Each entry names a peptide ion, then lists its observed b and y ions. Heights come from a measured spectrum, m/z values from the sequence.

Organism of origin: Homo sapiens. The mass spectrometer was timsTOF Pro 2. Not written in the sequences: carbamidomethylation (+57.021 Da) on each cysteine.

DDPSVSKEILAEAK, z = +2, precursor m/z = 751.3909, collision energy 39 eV
644.398 → 100 y6;
858.384 → 84 b8;
418.230 → 64 y4;
1284.632 → 64 b12;
1087.636 → 63 y10;
988.567 → 61 y9;
901.535 → 54 y8;
773.440 → 42 y7;
531.314 → 36 y5;
1174.668 → 35 y11

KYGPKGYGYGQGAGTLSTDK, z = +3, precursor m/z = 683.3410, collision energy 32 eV
628.807 → 100 b12 2+;
849.431 → 55 y9;
1014.504 → 44 b9;
517.759 → 43 y11 2+;
627.802 → 39 y13 2+;
507.756 → 39 b9 2+;
850.418 → 39 y17 2+;
450.219 → 36 y4;
851.441 → 30 b8;
600.296 → 29 b11 2+;
1199.584 → 29 b11;
664.325 → 25 b13 2+;
792.410 → 25 y8;
574.335 → 23 b5;
721.373 → 22 y7;
893.942 → 22 b18 2+;
977.490 → 22 y10;
737.844 → 22 y15 2+;
1034.511 → 20 y11;
1071.526 → 19 b10;
536.267 → 18 b10 2+;
631.356 → 13 b6;
794.420 → 9 b7;
664.351 → 8 y6;
1254.596 → 4 y13

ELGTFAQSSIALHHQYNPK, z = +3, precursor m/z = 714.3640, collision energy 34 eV
554.288 → 100 y9 2+;
870.944 → 84 y15 2+;
797.410 → 80 y14 2+;
761.892 → 77 y13 2+;
654.346 → 56 y11 2+;
949.979 → 56 y17 2+;
921.468 → 55 y16 2+;
649.330 → 54 y5;
786.389 → 52 y6;
521.272 → 49 y4;
697.862 → 45 y12 2+;
923.448 → 45 y7;
243.134 → 43 b2;
1394.718 → 37 y12;
548.271 → 31 b5;
401.203 → 22 b4;
1107.569 → 5 y9

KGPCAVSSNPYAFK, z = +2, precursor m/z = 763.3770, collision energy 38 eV
826.409 → 100 y7;
613.313 → 89 b6;
1012.510 → 87 y9;
700.345 → 83 b7;
901.420 → 79 b9;
913.441 → 68 y8;
1397.652 → 63 y13;
528.282 → 33 y4;
1083.547 → 33 y10;
1161.536 → 32 b11